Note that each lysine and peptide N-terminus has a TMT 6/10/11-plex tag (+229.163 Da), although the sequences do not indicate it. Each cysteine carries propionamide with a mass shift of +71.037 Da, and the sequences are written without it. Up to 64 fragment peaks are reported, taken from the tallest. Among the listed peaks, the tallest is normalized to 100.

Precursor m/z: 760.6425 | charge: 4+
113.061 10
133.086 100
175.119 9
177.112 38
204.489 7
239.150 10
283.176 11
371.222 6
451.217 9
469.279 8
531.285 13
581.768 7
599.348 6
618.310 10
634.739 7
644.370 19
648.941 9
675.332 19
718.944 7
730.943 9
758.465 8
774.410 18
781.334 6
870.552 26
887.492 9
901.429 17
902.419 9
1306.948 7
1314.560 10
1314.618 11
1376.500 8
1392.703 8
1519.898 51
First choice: DCVGPEVENACANPAAGTVILLENLR (90%)
Modifications: only the fixed ones; Molecular formula: C126[13C]4H216N35[15N]O43S2; Theoretical neutral mass: 3038.5368 Da; Bonds covered: 8 of 25; From protein: Phosphoglycerate kinase 1 (Pgk1, P09411); Species: Mus musculus; Neutral mass: 3038.541 Da
Marked peaks: 175.119 y1; 531.285 y4; 618.310 b3; 644.370 y5; 675.332 b4; 870.552 y7; 901.429 b6; 1314.618 b10

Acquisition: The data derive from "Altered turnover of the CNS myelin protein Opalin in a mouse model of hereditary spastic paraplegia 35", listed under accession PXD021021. Species of origin: Mus musculus. Myelin purified from brain by sucrose gradient; acetone precipitation, DTT reduction, acrylamide alkylation, trypsin digestion, TMTsixplex labelling, OFFGEL fractionation (12 fractions), StageTip desalting; Easy-nLC C18 60 min gradient, Orbitrap Velos HCD top10. Recorded for this sample: material: brain myelin; mixed conditions: wild type and FA2H knockout at 6, 13 and 17 months. Digestion protease: trypsin. For these measurements the instrument was LTQ Orbitrap Velos. These are deconvoluted peaks, so an ion of higher charge, the precursor included, can appear at its 1+ m/z.